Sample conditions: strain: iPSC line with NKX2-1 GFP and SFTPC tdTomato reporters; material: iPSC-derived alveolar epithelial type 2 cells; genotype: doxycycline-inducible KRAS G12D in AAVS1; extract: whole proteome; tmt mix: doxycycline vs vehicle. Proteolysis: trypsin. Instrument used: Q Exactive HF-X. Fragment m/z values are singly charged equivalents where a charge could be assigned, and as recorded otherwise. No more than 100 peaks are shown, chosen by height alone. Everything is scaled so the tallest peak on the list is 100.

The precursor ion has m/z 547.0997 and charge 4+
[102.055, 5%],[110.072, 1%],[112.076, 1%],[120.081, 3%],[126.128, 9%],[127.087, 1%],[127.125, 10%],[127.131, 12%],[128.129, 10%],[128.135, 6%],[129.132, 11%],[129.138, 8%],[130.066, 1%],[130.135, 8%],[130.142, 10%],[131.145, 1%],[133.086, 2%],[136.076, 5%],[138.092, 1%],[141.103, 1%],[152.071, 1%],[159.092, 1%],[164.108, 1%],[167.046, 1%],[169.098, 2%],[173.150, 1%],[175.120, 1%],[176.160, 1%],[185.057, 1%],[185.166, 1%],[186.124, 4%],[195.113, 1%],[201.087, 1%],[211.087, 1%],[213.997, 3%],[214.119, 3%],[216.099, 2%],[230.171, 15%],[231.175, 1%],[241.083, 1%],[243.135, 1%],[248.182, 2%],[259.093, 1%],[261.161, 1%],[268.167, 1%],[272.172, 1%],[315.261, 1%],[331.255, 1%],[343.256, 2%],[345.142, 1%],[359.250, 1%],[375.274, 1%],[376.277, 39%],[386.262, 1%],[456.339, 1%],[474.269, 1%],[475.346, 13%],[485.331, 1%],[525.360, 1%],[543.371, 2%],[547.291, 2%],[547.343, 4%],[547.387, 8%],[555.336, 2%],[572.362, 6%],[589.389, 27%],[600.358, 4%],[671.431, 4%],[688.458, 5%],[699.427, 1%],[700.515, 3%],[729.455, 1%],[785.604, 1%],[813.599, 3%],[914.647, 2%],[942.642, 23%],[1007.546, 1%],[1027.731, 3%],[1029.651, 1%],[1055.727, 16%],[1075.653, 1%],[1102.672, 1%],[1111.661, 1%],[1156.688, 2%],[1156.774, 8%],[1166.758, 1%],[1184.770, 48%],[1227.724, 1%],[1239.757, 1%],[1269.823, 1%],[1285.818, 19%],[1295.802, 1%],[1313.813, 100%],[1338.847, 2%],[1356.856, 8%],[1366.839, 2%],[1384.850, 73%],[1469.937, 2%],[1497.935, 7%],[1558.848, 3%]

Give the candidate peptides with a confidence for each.
[+229.1629]-IK[+229.1629]IELEEALVNVK[+229.1629]
Reliability: 99%
Alternative assignments: nothing close

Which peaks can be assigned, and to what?
376.277 [y1 +K[+229.1629]], 475.346 [y2 +V], 589.389 [y3 +N], 688.458 [y4 +V], 343.256 [b1 +[+229.1629]-I], 700.515 [b2 +K[+229.1629]], 813.599 [b3 +I], 942.642 [b4 +E], 1055.727 [b5 +L], 1184.770 [b6 +E], 1313.813 [b7 +E], 1384.850 [b8 +A], 1497.935 [b9 +L], 359.250 [y1-NH3], 572.362 [y3-NH3], 671.431 [y4-NH3], 1166.758 [b6-H2O], 1295.802 [b7-H2O], 1366.839 [b8-H2O], 315.261 [a1], 785.604 [a3], 914.647 [a4], 1027.731 [a5], 1156.774 [a6], 1285.818 [a7], 1356.856 [a8], 1469.937 [a9], 186.124 [int(VN-CO)], 201.087 [int(EA)], 214.119 [int(VN)], 241.083 [int(EE-H2O)], 243.135 [int(IE)], 259.093 [int(EE)], 102.055 [E immonium], 230.171 [intact tag], 126.128 [reporter ion], 127.125 [reporter ion], 127.131 [reporter ion], 128.129 [reporter ion], 128.135 [reporter ion], 129.132 [reporter ion], 129.138 [reporter ion], 130.135 [reporter ion], 130.142 [reporter ion], 131.145 [reporter ion], 231.175 [intact tag isotope]

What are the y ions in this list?
y1, y2, y3 and y4.